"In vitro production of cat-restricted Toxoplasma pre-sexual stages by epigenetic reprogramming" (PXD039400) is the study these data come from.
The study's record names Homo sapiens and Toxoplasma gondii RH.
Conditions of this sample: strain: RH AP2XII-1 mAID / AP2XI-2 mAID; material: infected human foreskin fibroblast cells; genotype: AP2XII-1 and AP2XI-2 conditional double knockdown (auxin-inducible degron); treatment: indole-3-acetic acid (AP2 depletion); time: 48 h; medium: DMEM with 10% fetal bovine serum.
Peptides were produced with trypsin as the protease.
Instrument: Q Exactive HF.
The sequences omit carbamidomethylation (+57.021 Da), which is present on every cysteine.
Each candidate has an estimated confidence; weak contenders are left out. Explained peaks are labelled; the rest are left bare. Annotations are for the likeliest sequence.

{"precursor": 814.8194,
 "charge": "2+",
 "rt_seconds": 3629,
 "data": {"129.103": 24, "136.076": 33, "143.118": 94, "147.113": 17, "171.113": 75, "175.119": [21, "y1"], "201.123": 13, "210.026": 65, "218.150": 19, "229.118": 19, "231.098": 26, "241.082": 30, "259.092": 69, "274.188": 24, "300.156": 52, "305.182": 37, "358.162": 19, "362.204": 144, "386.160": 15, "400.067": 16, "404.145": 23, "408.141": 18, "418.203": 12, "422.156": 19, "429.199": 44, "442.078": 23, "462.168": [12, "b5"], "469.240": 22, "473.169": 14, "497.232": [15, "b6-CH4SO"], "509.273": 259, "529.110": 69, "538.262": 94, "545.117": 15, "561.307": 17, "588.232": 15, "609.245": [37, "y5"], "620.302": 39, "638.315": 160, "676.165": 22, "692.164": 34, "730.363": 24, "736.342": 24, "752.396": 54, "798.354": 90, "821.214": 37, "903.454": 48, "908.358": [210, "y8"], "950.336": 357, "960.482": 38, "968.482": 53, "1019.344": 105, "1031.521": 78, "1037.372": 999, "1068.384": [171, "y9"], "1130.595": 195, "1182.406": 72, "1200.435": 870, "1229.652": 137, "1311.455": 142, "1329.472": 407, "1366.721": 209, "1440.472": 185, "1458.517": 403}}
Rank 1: AGADM(ox)VCPSDMMDGR - 0.90
PTMs: oxidation on M5
Chemical formula: C61H101N19O25S4
Error: +8.8 ppm
Share of listed intensity explained: 7%
Bonds covered: 5 of 14
Protein: Delta-aminolevulinic acid dehydratase (BN1205_057160, B9QJ12)
Location: 481-495
Taxon: Toxoplasma gondii
Precursor neutral mass: 1627.624 Da
Order taken from the database: A1-M5, P8-D10, M11-G14